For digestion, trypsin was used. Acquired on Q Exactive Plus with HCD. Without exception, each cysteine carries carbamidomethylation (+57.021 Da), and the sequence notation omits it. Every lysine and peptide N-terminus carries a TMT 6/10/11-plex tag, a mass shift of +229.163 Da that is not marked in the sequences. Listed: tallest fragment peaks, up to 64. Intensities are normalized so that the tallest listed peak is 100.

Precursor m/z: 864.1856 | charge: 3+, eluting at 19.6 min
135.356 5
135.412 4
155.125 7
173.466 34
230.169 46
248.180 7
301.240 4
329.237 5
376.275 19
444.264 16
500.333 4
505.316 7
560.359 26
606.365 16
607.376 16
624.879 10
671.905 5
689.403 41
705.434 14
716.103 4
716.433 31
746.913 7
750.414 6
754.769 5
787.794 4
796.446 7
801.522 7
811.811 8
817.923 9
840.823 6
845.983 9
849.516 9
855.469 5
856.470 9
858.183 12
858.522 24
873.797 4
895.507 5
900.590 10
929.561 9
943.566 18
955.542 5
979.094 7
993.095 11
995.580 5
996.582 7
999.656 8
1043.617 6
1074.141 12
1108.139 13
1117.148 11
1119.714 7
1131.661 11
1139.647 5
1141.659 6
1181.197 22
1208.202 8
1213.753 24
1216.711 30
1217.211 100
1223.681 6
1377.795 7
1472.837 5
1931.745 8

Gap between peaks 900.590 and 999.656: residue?
They sit 99.066 apart, and that matches valine (V) (residue mass 99.068).

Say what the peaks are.
- 376.28: y1 +K
- 505.32: y2 +E
- 606.37: y3 +T
- 705.43: y4 +V
- 1119.71: y6 +GK
- 560.36: y6++
- 624.88: y7++ +E
- 1377.80: y8 +E
- 689.40: y8++
- 746.91: y9++ +D
- 796.45: y10++ +V
- 845.98: y11++ +V
- 1074.14: y13++ +KV
- 716.43: y13+++
- 1131.66: y14++ +D
- 329.24: b1 +V
- 444.26: b2 +D
- 801.52: b3 +K
- 900.59: b4 +V
- 999.66: b5 +V
- 500.33: b5++
- 1213.75: b7 +VD
- 607.38: b7++
- 671.91: b8++ +E
- 943.57: b11++ +EGK
- 993.10: b12++ +V
- 1043.62: b13++ +T
- 1108.14: b14++ +E
- 301.24: a1
- 858.18: precursor-H2O+++
- 230.17: intact tag
- 858.52: precursor-H2O+++ isotope

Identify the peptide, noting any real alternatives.
VDKVVVDEEGKVTEK - 99%